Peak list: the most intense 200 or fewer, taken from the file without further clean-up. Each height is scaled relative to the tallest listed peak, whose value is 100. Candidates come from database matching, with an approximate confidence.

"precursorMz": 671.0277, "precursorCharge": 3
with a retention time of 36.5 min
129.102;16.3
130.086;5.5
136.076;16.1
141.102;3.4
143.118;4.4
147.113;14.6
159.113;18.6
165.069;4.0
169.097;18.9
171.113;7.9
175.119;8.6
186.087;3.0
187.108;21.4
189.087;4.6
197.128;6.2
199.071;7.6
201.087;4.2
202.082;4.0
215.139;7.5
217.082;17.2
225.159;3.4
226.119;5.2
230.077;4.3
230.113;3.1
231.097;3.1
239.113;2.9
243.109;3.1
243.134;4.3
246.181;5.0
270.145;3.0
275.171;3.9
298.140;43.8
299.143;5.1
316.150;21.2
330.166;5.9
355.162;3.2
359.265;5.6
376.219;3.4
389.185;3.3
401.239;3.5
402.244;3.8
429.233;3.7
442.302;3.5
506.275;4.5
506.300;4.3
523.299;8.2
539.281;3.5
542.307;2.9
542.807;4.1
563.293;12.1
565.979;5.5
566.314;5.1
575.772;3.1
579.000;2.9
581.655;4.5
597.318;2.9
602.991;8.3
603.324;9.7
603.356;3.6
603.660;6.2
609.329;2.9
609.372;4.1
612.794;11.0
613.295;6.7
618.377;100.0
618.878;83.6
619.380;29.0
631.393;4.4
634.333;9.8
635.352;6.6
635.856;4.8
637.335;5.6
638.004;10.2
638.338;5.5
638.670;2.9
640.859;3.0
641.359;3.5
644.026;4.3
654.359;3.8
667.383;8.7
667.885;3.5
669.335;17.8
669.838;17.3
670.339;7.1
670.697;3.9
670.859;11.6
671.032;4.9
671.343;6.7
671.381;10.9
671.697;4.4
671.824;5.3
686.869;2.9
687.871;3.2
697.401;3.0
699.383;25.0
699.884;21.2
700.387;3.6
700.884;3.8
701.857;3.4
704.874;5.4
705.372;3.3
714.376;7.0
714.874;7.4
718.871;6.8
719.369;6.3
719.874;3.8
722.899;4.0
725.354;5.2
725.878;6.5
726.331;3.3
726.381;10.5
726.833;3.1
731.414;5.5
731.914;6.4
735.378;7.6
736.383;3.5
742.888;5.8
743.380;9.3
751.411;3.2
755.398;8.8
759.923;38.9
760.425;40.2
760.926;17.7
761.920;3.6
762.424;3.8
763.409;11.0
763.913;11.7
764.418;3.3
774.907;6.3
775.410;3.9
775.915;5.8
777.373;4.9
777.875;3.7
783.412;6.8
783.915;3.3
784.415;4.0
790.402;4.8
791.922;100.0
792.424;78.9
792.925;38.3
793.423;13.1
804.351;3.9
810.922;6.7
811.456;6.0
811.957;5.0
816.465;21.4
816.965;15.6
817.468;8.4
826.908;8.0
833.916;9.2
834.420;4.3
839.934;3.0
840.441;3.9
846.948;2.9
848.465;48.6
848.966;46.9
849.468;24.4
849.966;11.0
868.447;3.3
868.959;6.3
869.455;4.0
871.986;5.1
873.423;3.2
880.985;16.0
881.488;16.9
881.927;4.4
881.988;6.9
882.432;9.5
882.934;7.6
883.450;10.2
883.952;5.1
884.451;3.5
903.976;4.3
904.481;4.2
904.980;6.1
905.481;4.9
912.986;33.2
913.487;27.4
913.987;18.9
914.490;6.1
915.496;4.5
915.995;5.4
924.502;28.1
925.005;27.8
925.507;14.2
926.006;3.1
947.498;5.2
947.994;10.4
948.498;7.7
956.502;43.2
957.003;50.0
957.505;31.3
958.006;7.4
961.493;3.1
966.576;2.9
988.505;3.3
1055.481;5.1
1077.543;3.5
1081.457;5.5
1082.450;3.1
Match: VSELGQGAHVEREIM(ox)LVK (confidence 0.99)
PTMs: oxidation on M15; Formula: C86H147N25O28S; Monoisotopic mass: 2010.0568 Da; Mass error: +2.2 ppm; Bond coverage: 11 of 17; From protein: Acetolactate synthase isozyme 3 small subunit (ilvH, P00894); Protein positions: 73-90; Measured neutral mass: 2010.061 Da
Annotated peaks:
y1	147.113
y2	246.181
y3	359.265
y4	506.300
y10++	635.352
y12++	699.383
y13++	763.409
y14++	791.922
y15++	848.465
y15+++	565.979
y16++	912.986
y17++	956.502
y17+++	638.004
b2	187.108
b3	316.150
b4	429.233
b15++	826.908
b16++	883.450
y1-H2O	129.102
y1-NH3	130.086
y4-CH4SO	442.302
y10-CH4SO++	603.356
y12-CH4SO++	667.383
y13-CH4SO++	731.414
y14-CH4SO++	759.923
y14-NH3++	783.412
y15-CH4SO++	816.465
y16-CH4SO++	880.985
y16-H2O++	903.976
y17-CH4SO++	924.502
y17-H2O++	947.498
y17-NH3++	947.994
b2-H2O	169.097
b3-H2O	298.140
a2	159.113
a4	401.239
internal LG-CO	143.118
internal LG	171.113
internal GQ	186.087
internal SE-CO	189.087
internal SE-H2O	199.071
internal EL-CO	215.139
internal SE	217.082
internal GQG	243.109
internal EL	243.134
internal SEL	330.166
b3-H2O iso1	299.143
y15+++ iso1	566.314
y10++ iso1	635.856
y17+++ iso1	638.338
y17+++ iso2	638.670
y12-CH4SO++ iso1	667.885
y12++ iso1	699.884
y12++ iso2	700.387
y12++ iso3	700.884
y13-CH4SO++ iso1	731.914
y14-CH4SO++ iso1	760.425
y14-CH4SO++ iso2	760.926
y13++ iso1	763.913
y13++ iso2	764.418
y14-NH3++ iso1	783.915
y14-NH3++ iso2	784.415
y14++ iso1	792.424
y14++ iso2	792.925
y14++ iso3	793.423
y15-CH4SO++ iso1	816.965
y15-CH4SO++ iso2	817.468
y15++ iso1	848.966
y15++ iso2	849.468
y15++ iso3	849.966
y16-CH4SO++ iso1	881.488
y16-CH4SO++ iso2	881.988
b16++ iso1	883.952
b16++ iso2	884.451
y16-H2O++ iso1	904.481
y16-H2O++ iso2	904.980
y16-H2O++ iso3	905.481
y16++ iso1	913.487
y16++ iso2	913.987
y16++ iso3	914.490
y17-CH4SO++ iso1	925.005
y17-CH4SO++ iso2	925.507
y17-CH4SO++ iso3	926.006
y17-NH3++ iso1	948.498
y17++ iso1	957.003
y17++ iso2	957.505
y17++ iso3	958.006

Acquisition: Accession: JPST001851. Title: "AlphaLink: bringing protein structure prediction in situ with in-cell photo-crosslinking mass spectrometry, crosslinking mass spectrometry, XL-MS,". The biological source of the sample is Escherichia coli. Recorded for this sample: run type: fraction series; strain: K12; material: cells; treatment: photo-leucine labelling and in-cell UV crosslinking; dose: 0.75 mM photo-leucine; time: 22 h growth; medium: M9 minimal medium with 0.2% glucose; extract: membrane fraction, crosslinked peptides enriched by SCX and SEC; fraction: SCX20_SEC10. The digesting enzyme was trypsin. The instrument was Orbitrap Fusion Lumos.